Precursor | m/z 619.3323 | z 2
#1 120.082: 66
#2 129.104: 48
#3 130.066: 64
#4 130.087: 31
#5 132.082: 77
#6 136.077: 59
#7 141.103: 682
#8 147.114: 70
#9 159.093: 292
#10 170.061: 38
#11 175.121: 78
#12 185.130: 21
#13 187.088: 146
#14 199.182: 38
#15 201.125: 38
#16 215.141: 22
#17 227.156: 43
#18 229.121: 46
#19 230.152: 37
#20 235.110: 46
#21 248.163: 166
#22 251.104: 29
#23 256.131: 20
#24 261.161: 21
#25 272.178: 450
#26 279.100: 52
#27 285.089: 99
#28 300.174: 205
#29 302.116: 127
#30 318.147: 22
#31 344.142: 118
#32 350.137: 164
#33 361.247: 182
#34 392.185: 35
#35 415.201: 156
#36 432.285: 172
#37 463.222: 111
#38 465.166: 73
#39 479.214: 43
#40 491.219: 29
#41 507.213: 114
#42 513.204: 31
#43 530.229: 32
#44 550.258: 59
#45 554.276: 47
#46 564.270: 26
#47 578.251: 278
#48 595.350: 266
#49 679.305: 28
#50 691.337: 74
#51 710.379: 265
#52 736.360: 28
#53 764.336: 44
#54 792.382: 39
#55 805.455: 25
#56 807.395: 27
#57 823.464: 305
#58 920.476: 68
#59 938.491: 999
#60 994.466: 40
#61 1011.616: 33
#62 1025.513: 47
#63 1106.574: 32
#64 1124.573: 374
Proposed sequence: IWDIDYALTK - 0.99
Formula: C59H88N12O17
Calculated mass: 1236.6390 Da
Mass error: +8.9 ppm
Matched intensity: 67%
Bond coverage: 9 of 9
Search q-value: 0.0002
Observed mass: 1236.650 Da
Annotated peaks: y1-H2O (129.104), y1-NH3 (130.087), immonium Y (136.077), y1 (147.114), immonium W (159.093), int(AL) (185.130), int(DI-CO) (201.125), int(LT) (215.141), int(DI) (229.121), y2-H2O (230.152), int(YA) (235.110), y2 (248.163), int(DY-CO) (251.104), a2 (272.178), int(DY) (279.100), b2 (300.174), int(WD) (302.116), int(DYA) (350.137), y3 (361.247), int(IDY) (392.185), b3 (415.201), y4 (432.285), int(IDYA) (463.222), int(DIDY) (507.213), int(WDID) (530.229), y9-NH3^2 (554.276), y5 (595.350), y6 (710.379), y7-H2O (805.455), y7 (823.464), y8-H2O (920.476), y8 (938.491), y9 (1124.573)

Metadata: The enzyme used for digestion was trypsin. How were the spectra acquired? On Orbitrap Fusion Lumos, using HCD.